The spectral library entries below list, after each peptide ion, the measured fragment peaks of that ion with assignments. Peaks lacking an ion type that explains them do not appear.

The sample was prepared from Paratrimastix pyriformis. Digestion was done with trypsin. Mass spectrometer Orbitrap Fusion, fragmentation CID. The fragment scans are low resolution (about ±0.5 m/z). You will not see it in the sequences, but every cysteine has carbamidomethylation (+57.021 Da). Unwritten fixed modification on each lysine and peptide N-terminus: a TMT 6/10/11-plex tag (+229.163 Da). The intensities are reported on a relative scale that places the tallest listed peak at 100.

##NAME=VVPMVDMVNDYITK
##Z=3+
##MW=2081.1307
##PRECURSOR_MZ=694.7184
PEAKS
1) (376.27 32) "y(1)+"
2) (428.35 9) "b(2)+"
3) (429.48 2) "b(2)+ M+1"
4) (477.32 71) "y(2)+"
5) (478.30 21) "y(2)+ M+1"
6) (501.45 13) "b(7)++"
7) (550.72 21) "b(8)++"
8) (572.37 2) "y(3)-H2O+"
9) (590.39 29) "y(3)+"
10) (591.39 10) "y(3)+ M+1"
11) (607.04 2) "y(8)++"
12) (656.38 5) "b(4)+"
13) (657.19 2) "b(4)+ M+1"
14) (665.57 35) "b(10)++"
15) (746.78 29) "b(11)++"
16) (753.46 10) "y(4)+"
17) (754.47 4) "y(4)+ M+1"
18) (755.42 6) "b(5)+"
19) (756.53 2) "b(5)+ M+1"
20) (803.75 100) "b(12)++"
21) (854.44 62) "b(13)++"
22) (870.44 9) "b(6)+"
23) (871.53 3) "b(6)+ M+1"
24) (982.53 8) "y(6)+"
25) (1001.51 4) "b(7)+"
26) (1002.54 3) "b(7)+ M+1"
27) (1100.59 5) "b(8)+"
28) (1329.67 3) "b(10)+"
29) (1330.62 3) "b(10)+ M+1"
$$$$
Reliability: 99%

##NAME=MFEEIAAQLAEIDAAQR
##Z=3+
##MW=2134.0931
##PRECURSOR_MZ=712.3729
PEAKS
1) (303.24 10) "y(2)+"
2) (374.26 13) "y(3)+"
3) (375.20 2) "y(3)+ M+1"
4) (440.43 9) "b(5)++"
5) (445.21 16) "y(4)+"
6) (446.13 6) "y(4)+ M+1"
7) (475.96 34) "b(6)++"
8) (493.82 3) "y(9)++"
9) (511.42 60) "b(7)++"
10) (542.27 3) "y(5)-H2O+"
11) (557.88 3) "y(10)++"
12) (560.22 36) "y(5)+"
13) (561.21 12) "y(5)+ M+1"
14) (575.54 28) "b(8)++"
15) (632.09 100) "b(9)++"
16) (667.62 61) "b(10)++"
17) (673.27 23) "y(6)+"
18) (674.30 9) "y(6)+ M+1"
19) (732.26 46) "b(11)++"
20) (788.75 54) "b(12)++"
21) (802.41 28) "y(7)+"
22) (803.50 14) "y(7)+ M+1"
23) (845.94 5) "b(13)++"
24) (873.39 36) "y(8)+"
25) (874.47 20) "y(8)+ M+1"
26) (879.35 12) "b(5)+"
27) (881.77 33) "b(14)++"
28) (917.27 27) "b(15)++"
29) (950.48 9) "b(6)+"
30) (986.49 6) "y(9)+"
31) (1021.48 8) "b(7)+"
32) (1022.54 5) "b(7)+ M+1"
33) (1114.69 3) "y(10)+"
34) (1149.54 10) "b(8)+"
35) (1262.72 2) "b(9)+"
$$$$
Reliability: 99%